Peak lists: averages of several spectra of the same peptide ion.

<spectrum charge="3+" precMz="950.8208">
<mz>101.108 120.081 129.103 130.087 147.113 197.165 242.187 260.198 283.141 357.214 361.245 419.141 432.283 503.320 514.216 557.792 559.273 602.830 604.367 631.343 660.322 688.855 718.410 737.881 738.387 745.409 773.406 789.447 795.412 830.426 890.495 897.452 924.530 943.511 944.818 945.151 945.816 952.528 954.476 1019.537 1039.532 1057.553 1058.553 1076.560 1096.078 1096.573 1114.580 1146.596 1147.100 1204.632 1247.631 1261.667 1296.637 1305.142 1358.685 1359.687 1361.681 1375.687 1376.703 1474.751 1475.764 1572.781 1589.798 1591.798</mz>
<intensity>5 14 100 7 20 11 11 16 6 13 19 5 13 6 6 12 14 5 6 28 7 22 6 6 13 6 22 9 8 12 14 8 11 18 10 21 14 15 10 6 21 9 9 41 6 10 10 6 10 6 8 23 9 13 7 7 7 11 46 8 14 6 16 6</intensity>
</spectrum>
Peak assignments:
* 147.113 = y_1 +K
* 260.198 = y_2 +L
* 361.245 = y_3 +T
* 432.283 = y_4 +A
* 503.320 = y_5 +A
* 604.367 = y_6 +T
* 718.410 = y_7 +N
* 789.447 = y_8 +A
* 890.495 = y_9 +T
* 1019.537 = y_10 +E
* 1076.560 = y_11 +G
* 602.830 = y_12++ +K
* 1376.703 = y_14 +N[+0.9840]G
* 688.855 = y_14++
* 1475.764 = y_15 +V
* 738.387 = y_15++
* 897.452 = y_18++ +GFN
* 954.476 = y_19++ +N
* 1039.532 = y_21++ +GL
* 1096.078 = y_22++ +L
* 1146.596 = y_23++ +T
* 1247.631 = y_25++ +SD
* 1305.142 = y_26++ +D
* 1361.681 = y_27++ +I
* 242.187 = b_2 +KI
* 357.214 = b_3 +D
* 559.273 = b_5 +SD
* 660.322 = b_6 +T
* 773.406 = b_7 +L
* 830.426 = b_8 +G
* 943.511 = b_9 +L
* 1057.553 = b_10 +N
* 1114.580 = b_11 +G
* 557.792 = b_11++
* 1375.687 = b_13 +FN
* 1474.751 = b_14 +V
* 737.881 = b_14++
* 129.103 = y_1-H2O
* 130.087 = y_1-NH3
* 1058.553 = y_11-H2O
* 1359.687 = y_14-NH3
* 1296.637 = y_26-NH3++
* 1096.573 = b_11-H2O
* 101.108 = a_1
* 745.409 = a_7
* 944.818 = parent-H2O+++
* 945.151 = parent-NH3+++
* 419.141 = int(DSDT)
* 120.081 = imm F
* 1147.100 = y_23++ isotope
Interpretation: KIDSDTLGLNGFNVN[+0.9840]GKGETANTAATLK - 99%
Modified residues: deamidation on N15

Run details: Sample origin: Escherichia coli. Fragmentation | HCD.